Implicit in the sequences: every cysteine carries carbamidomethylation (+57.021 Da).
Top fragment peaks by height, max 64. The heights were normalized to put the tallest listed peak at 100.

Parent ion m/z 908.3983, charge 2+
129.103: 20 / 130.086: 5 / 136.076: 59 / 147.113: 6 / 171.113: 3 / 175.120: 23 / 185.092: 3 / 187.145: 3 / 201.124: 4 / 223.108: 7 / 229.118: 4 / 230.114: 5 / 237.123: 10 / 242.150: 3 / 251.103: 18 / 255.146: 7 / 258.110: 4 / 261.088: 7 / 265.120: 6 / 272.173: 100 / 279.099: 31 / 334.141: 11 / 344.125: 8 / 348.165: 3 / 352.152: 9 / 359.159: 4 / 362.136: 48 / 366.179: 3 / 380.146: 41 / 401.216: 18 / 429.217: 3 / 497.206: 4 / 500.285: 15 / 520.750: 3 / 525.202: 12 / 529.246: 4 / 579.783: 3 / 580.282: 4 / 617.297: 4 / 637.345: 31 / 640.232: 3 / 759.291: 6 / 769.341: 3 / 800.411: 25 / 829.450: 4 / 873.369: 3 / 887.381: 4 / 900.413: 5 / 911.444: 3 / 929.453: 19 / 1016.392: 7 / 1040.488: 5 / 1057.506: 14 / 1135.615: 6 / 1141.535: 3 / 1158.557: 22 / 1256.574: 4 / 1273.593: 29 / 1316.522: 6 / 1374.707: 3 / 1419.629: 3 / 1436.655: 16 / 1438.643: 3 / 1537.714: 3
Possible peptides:
1. (+27.99)-SYTYDTQEYHVEPR, highly likely, 90%
PTMs: formylation on the N-terminus
Formula: C80H110N20O29
Calculated monoisotopic mass: 1814.7748 Da
Matched intensity: 85%
Cleavages seen: 12 of 13
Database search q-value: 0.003
From protein: Strongly similar to cd1 nitrite reductase NirS (nirS, Q1Q4F5)
Residues: 355-368
Observed mass: 1814.782 Da
Assignments:
| m/z | ion |
|---|---|
| 272.173 | y2 |
| 136.076 | immonium Y |
| 362.136 | b3-H2O |
| 380.146 | b3 |
| 279.099 | b2 |
| 637.345 | y5 |
| 1273.593 | y10 |
| 800.411 | y6 |
| 175.120 | y1 |
| 1158.557 | y9 |
| 929.453 | y7 |
| 251.103 | a2 |
| 401.216 | y3 |
| 1436.655 | y11 |
| 500.285 | y4 |
| 1057.506 | y8 |
| 525.202 | b4-H2O |
| 237.123 | internal YT-CO |
| 352.152 | a3 |
| 261.088 | b2-H2O |
| 1016.392 | b8 |
| 255.146 | y2-NH3 |
| 265.120 | internal YT |
| 1316.522 | b10 |
| 759.291 | b6 |
| 230.114 | internal TQ |
| 1040.488 | y8-NH3 |
| 229.118 | internal VE |
| 201.124 | internal VE-CO |
| 529.246 | internal EYHV |
| 580.282 | y9++ isotope |
| 1256.574 | y10-NH3 |
| 258.110 | internal QE |
| 359.159 | internal TQE |
| 579.783 | y9++ |
| 769.341 | y12++ |
| 640.232 | b5-H2O |
| 911.444 | y7-H2O |
| 1419.629 | y11-NH3 |
| 520.750 | y8-NH3++ |
| 1537.714 | y12 |
| 1141.535 | y9-NH3 |
| 366.179 | internal HVE |

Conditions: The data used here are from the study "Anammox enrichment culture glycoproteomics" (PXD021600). The study's record names Candidatus Kuenenia stuttgartensis and Candidatus Brocadia sapporoensis. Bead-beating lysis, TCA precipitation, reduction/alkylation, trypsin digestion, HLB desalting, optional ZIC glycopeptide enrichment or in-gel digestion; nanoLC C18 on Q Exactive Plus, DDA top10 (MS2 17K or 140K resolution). Sample details: material: enrichment culture biomass. Peptides were produced with trypsin as the protease. Precursor fragmentation: HCD.